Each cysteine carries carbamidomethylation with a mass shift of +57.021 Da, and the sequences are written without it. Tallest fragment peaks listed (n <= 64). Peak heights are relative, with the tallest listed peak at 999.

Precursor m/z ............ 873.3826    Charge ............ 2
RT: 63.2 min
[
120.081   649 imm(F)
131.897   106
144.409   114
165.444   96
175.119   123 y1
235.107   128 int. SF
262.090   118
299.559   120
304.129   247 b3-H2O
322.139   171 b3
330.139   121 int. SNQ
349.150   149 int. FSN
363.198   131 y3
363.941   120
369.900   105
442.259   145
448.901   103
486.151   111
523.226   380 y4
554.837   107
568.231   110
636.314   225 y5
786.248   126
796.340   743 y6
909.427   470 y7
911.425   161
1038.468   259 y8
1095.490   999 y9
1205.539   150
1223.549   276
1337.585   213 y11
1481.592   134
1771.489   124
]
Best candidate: SSFSNQGEICLCTSR
How sure: 99%
Error: -0.1 ppm

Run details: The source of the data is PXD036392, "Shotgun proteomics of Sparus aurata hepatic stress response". Sample species: Sparus aurata. Sample details: material: liver; trial: net handling; time: 45 days. The digesting enzyme was trypsin. Tandem mass spectra were obtained on Q Exactive.